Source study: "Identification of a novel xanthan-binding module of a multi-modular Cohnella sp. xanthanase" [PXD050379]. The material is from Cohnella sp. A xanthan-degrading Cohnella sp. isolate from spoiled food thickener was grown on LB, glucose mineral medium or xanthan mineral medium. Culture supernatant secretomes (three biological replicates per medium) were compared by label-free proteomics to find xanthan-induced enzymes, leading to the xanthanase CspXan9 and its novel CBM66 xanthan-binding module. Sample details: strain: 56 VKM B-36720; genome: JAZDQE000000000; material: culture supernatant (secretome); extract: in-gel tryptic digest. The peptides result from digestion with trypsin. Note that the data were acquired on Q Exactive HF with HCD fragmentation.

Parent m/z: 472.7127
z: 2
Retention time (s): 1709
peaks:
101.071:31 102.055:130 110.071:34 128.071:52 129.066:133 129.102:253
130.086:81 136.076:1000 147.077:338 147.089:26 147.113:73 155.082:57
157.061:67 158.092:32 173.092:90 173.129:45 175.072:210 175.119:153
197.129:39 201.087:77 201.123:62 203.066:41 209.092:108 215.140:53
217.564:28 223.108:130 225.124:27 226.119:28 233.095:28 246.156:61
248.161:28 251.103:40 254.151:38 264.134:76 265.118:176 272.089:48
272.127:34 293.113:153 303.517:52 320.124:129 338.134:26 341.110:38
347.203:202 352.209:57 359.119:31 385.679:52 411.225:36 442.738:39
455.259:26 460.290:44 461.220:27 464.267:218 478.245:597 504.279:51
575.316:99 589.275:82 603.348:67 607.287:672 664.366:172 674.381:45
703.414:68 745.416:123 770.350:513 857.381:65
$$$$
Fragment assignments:
- 175.119: y1
- 246.156: y2
- 347.203: y3
- 478.245: y4
- 607.287: y5
- 770.350: y6
- 385.679: y6++
- 857.381: y7
- 175.072: b2
- 338.134: b3
- 158.092: y1-NH3
- 461.220: y4-NH3
- 589.275: y5-H2O
- 157.061: b2-H2O
- 320.124: b3-H2O
- 147.077: a2
- 155.082: internal TA-H2O
- 173.092: internal TA
- 223.108: internal SY-CO
- 233.095: internal MT
- 251.103: internal SY
- 265.118: internal YE-CO
- 293.113: internal YE
- 102.055: imm(E)
- 136.076: imm(Y)
Plausible peptides:
1) SSYEMTAR: near certain, 99%
Modified residues: none
Precursor error: +4.1 ppm
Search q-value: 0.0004
Source protein: Extracellular solute-binding protein (KB449_16175, A0ABT6TIH9)
Observed mass: 943.411 Da